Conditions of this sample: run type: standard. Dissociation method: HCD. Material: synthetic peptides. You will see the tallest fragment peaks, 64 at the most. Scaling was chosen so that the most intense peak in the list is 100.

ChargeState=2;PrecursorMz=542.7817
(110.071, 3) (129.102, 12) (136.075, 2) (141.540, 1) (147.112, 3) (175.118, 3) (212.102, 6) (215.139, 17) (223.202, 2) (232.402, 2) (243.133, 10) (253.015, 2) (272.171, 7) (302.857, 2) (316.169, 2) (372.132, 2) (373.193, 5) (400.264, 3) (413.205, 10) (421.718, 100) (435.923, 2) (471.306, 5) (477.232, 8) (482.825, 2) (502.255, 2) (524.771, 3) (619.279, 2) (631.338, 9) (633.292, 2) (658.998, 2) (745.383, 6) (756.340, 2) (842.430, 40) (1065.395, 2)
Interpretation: LEPNC(cam)AKPR (0.99)
Monoisotopic mass: 1083.5495 Da | Cleavages seen: 7 of 8 | Precursor neutral mass: 1083.549 Da
Ion assignments: y1 (175.118), internal PN (212.102), a2 (215.139), b2 (243.133), y2 (272.171), y5++ (316.169), internal PNC(cam) (372.132), y6++ (373.193), y3 (400.264), y7-NH3++ (413.205), y7++ (421.718), y4 (471.306), y8-H2O++ (477.232), y5 (631.338), y6 (745.383), y7 (842.430)